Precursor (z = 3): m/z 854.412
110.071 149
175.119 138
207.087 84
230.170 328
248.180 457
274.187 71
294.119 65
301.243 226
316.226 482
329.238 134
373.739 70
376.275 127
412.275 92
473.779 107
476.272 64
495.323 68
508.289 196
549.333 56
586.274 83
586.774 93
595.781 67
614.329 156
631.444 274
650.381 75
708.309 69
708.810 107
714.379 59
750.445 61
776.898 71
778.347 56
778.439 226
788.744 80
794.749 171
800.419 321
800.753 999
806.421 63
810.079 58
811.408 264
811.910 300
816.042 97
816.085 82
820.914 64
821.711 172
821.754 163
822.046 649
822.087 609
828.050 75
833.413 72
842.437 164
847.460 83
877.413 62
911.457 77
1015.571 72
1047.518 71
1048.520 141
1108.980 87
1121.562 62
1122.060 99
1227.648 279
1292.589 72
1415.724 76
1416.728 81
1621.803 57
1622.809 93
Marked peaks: 376.275 [y1 +K[+229.1629]], 631.444 [y3 +VR], 316.226 [y3 2+], 373.739 [y4 2+ +D], 473.779 [y6 2+ +AE], 329.238 [b1 +[+229.1629]-V], 476.272 [b2 +M[+15.9949]], 714.379 [b4 +HT], 842.437 [b5 +Q], 1015.571 [y7-H2O], 508.289 [y7-H2O 2+], 1227.648 [y9-H2O], 614.329 [y9-H2O 2+], 1415.724 [y11-H2O], 776.898 [y12-H2O 2+], 412.275 [b2-CH4SO], 549.333 [b3-CH4SO], 650.381 [b4-CH4SO], 778.439 [b5-CH4SO], 301.243 [a1], 110.071 [Imm-H], 230.170 [tag ion], 1416.728 [y11-H2O isotope]
Leading candidate: [+229.1629]-VM[+15.9949]HTQC[+45.9877]HSTPDSAEDVRK[+229.1629]
ID confidence: 90%
PTMs: a TMT 6/10/11-plex tag on the N-terminus, oxidation on M2, methylthio (MMTS) blocking on C6 and a TMT 6/10/11-plex tag on K18
Protein match: Alpha-2-HS-glycoprotein (Ahsg, P29699)

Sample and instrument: The sample derives from Mus musculus. Sample conditions: strain: C57BL/6J; material: quadriceps muscle; extract: TiO2 phosphopeptide enrichment (acetyl-lysine flow-through); sex: female; mixed groups: young, aged, aged + Corylin, pooled reference. Peptides were produced with trypsin as the protease. The measurements were made on Orbitrap Fusion Lumos.